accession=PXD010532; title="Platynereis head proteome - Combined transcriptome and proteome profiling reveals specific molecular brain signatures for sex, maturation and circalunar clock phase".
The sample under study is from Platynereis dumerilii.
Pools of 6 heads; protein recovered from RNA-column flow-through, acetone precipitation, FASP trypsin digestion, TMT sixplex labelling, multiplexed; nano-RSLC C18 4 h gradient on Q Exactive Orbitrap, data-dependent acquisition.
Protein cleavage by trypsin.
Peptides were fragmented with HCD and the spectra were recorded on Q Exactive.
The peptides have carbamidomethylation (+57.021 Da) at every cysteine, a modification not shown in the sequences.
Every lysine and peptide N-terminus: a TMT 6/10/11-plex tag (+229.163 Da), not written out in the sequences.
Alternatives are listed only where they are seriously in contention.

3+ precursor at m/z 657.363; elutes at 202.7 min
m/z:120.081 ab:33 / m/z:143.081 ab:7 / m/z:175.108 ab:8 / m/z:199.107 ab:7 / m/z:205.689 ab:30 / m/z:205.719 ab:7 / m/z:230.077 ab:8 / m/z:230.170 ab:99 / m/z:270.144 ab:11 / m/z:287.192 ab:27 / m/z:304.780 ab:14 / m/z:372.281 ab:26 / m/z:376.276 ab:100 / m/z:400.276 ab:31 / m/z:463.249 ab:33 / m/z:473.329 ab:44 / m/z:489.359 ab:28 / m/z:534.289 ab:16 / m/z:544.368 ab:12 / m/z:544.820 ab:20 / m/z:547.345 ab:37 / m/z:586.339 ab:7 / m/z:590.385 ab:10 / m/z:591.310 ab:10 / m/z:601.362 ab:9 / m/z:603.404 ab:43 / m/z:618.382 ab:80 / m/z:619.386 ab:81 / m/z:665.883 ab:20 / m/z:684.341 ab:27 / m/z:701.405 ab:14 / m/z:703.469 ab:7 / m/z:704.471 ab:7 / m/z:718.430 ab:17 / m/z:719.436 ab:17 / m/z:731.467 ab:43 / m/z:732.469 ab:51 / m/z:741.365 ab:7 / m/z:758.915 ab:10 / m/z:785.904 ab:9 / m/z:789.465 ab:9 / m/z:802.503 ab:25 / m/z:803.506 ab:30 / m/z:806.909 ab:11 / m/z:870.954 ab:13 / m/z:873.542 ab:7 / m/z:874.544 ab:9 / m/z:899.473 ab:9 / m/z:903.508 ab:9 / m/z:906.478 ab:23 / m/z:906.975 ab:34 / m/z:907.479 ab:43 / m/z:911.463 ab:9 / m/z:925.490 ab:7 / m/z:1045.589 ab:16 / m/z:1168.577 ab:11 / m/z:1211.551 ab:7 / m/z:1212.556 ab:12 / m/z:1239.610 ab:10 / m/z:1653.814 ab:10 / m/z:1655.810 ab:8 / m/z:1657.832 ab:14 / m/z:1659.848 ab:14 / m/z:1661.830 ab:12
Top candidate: no reliable match